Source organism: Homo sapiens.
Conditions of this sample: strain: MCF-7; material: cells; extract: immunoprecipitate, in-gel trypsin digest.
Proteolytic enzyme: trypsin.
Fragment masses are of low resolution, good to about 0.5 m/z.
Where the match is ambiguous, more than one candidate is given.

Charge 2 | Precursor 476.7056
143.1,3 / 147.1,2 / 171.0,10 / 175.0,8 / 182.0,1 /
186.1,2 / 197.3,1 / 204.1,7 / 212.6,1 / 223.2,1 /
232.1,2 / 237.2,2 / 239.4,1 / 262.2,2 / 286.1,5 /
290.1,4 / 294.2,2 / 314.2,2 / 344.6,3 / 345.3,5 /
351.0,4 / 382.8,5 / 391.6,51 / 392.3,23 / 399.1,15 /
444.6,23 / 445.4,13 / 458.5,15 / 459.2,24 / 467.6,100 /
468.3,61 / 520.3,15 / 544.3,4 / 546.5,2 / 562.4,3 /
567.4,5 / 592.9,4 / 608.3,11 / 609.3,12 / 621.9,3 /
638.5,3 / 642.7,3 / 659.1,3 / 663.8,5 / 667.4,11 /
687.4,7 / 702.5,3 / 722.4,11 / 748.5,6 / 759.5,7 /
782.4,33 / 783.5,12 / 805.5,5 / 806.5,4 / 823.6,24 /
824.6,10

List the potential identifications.
1) GLDM[+15.9949]ETDR (0.99)

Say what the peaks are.
p-18(2+) = 467.6, y3 or y6(2+) = 391.6, y6 = 782.4, y4 = 520.3, y6 iso1 = 783.5, y5 = 667.4, b2 = 171.0, b3 = 286.1, b5-18 = 544.3, y2 = 290.1, b5 = 562.4, a2 = 143.1

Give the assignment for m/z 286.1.
The ion b3 gives the peak at m/z 286.1; it corresponds to the first 3 residues (GLD), charge 1+.

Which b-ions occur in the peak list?
b2, b3 and b5.